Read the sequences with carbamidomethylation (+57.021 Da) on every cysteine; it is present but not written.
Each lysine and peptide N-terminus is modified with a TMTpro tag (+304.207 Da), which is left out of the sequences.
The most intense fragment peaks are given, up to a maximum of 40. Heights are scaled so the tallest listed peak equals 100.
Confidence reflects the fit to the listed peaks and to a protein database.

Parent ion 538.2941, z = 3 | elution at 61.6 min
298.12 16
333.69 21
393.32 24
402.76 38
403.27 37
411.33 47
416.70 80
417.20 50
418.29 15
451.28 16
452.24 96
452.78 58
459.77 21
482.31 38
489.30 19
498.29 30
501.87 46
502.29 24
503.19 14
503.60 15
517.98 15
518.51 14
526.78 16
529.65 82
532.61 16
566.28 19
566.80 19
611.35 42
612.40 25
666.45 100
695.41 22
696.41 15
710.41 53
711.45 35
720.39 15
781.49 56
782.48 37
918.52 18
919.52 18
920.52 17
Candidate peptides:
  FGWHAVEAVHR (firm, 99%)
Elemental formula: C69[13C]7H110N20[15N]2O17
Explained intensity: 43%
Backbone bonds with an ion: 6 of 10
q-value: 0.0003
Ion assignments: 452.24 -> b5 2+ or b1; 416.70 -> b4 2+; 781.49 -> y7; 710.41 -> y6; 411.33 -> y3; 501.87 -> b6 2+; 611.35 -> y5; 482.31 -> y4; 393.32 -> y3-H2O; 695.41 -> b3; 459.77 -> y8 2+; 566.28 -> b7 2+; 918.52 -> y8; 532.61 -> precursor-H2O 3+

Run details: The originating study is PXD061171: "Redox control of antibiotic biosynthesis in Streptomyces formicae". Sample origin: Streptomyces formicae. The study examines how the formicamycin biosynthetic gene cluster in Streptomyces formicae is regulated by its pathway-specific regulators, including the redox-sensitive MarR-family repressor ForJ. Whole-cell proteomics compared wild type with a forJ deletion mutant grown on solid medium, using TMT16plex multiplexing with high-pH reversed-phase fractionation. The sample: material: whole-cell biomass; medium: SFM agar; time: 5 days growth. Enzymatic digestion was performed using trypsin. Run on Orbitrap Eclipse, fragmented with CID. Low-resolution MS/MS; allow 0.5 m/z on fragment masses.